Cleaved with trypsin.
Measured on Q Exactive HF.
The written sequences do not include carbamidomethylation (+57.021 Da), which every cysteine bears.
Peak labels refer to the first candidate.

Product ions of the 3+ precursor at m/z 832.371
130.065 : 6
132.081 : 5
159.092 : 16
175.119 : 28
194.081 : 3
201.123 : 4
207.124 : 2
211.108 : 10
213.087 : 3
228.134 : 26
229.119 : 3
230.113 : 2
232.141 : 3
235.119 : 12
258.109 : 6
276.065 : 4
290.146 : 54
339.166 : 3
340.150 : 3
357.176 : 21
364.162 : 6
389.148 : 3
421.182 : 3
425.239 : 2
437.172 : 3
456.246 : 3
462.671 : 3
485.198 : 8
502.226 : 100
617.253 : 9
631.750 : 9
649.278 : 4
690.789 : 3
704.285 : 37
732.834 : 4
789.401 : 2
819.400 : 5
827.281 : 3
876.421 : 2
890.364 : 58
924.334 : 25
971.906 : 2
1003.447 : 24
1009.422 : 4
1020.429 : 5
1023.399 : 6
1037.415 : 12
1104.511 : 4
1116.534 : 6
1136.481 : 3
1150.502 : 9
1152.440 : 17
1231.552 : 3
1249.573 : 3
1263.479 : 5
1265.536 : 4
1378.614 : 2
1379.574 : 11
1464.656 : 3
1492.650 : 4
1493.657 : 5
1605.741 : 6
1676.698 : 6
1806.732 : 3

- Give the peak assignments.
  {"Imm-W": 159.09, "y_1": 175.12, "int(EV-CO)": 201.12, "int(PH-CO)": 207.12, "b_2-NH3": 211.11, "int(DP)": 213.09, "b_2": 228.13, "int(EV)": 229.12, "int(QE-CO)": 230.11, "int(PH)": 235.12, "int(QE)": 258.11, "int(CD)": 276.07, "y_2": 290.15, "b_3-H2O": 339.17, "b_3-NH3": 340.15, "b_3": 357.18, "int(PHE)": 364.16, "int(CDL)": 389.15, "int(PHEG)": 421.18, "y_7-NH3^2": 437.17, "b_4": 456.25, "y_4-NH3": 485.20, "y_4": 502.23, "y_5": 617.25, "int(PHEGPM)": 649.28, "y_6": 704.29, "b_7": 819.40, "b_8": 876.42, "y_7": 890.36, "y_16^2": 971.91, "y_8": 1003.45, "y_17^2": 1020.43, "b_10": 1104.51, "y_9": 1116.53, "y_10": 1231.55, "b_12": 1379.57, "a_13": 1464.66, "b_13": 1492.65, "b_13 M+1": 1493.66, "b_14": 1605.74, "y_14": 1676.70}

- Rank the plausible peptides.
  VQEVPHEGPMCDLLWSDPDDR [0.99]

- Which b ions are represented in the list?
  b2, b3, b4, b7, b8, b10, b12, b13 and b14.

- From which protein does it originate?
  Serine/threonine-protein phosphatase (KK1_010913, A0A151TX68), residues 190 to 210; it is shared, with other genes numbering 1.

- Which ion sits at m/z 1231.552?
  m/z 1231.552 is due to y_10, that is, the last 10 residues (DLLWSDPDDR), charge 1+.

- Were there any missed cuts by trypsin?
  It has none.